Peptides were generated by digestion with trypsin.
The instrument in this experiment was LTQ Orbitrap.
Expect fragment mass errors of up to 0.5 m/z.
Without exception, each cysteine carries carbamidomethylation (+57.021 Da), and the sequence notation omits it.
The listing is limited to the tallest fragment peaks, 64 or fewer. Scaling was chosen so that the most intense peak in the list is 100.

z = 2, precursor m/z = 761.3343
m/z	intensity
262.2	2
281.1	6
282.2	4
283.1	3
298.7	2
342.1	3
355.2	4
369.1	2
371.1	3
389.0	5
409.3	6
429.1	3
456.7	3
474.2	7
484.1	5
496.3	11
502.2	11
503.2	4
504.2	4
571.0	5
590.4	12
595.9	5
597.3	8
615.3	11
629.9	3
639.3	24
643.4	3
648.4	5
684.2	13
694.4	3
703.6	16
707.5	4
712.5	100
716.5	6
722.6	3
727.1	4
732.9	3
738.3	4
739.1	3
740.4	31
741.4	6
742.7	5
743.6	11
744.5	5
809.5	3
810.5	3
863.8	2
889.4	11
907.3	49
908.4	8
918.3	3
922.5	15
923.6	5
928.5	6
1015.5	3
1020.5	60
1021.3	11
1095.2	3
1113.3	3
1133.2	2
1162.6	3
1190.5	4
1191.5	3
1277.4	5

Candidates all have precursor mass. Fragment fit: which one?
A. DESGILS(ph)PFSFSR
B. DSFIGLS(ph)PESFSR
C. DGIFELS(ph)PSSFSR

A fits best.

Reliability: confident
Peak labels:
y2: 262.2
b4-H2O: 371.1
b4: 389.0
y3: 409.3
a5: 474.2
b5-H2O: 484.1
y4: 496.3
b5: 502.2
b5 M+1: 503.2
y11-H3PO4++: 590.4
y10++: 595.9
b6-H2O: 597.3
b6: 615.3
y11++: 639.3
y5: 643.4
b7-H3PO4: 684.2
precursor-H3PO4++: 712.5
y6: 740.4
y6 M+1: 741.4
y7-H3PO4: 809.5
y7-H2O: 889.4
y7: 907.3
y7 M+1: 908.4
y8-H3PO4: 922.5
y8-H3PO4 M+1: 923.6
b9-H3PO4: 928.5
b10-H3PO4: 1015.5
y8: 1020.5
y8 M+1: 1021.3
b11-H3PO4: 1162.6
y10: 1190.5
y10 M+1: 1191.5